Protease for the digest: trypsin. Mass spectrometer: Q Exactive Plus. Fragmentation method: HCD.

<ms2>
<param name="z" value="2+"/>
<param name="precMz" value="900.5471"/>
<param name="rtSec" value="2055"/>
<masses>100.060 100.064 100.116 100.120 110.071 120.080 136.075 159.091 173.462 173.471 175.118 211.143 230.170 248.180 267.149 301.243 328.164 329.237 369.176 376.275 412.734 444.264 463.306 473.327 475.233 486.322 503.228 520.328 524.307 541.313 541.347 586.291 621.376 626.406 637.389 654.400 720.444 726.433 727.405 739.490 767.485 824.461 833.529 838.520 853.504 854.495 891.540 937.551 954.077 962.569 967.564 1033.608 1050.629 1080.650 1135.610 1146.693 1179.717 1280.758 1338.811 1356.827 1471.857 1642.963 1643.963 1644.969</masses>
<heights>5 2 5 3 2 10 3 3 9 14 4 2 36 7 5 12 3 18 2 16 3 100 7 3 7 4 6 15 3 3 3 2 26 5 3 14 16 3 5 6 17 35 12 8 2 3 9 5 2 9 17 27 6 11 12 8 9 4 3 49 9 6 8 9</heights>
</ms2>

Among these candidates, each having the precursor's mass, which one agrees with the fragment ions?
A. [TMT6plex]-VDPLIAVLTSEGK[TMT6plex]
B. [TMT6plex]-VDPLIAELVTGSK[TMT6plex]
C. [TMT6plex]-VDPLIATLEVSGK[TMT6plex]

Answer B: [TMT6plex]-VDPLIAELVTGSK[TMT6plex].

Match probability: 0.99
Peak identities:
* 211.14 = internal PL
* 230.17 = intact tag
* 301.24 = a1
* 329.24 = b1
* 376.28 = y1
* 444.26 = b2
* 463.31 = y2
* 520.33 = y3
* 524.31 = internal PLIAE
* 541.31 = b3
* 621.38 = y4
* 626.41 = a4
* 637.39 = internal PLIAEL
* 654.40 = b4
* 720.44 = y5
* 739.49 = a5
* 767.49 = b5
* 833.53 = y6
* 838.52 = b6
* 891.54 = prec-H2O(2+)
* 962.57 = y7
* 967.56 = b7
* 1033.61 = y8
* 1080.65 = b8
* 1146.69 = y9
* 1179.72 = b9
* 1280.76 = b10
* 1338.81 = y11-H2O
* 1356.83 = y11
* 1471.86 = y12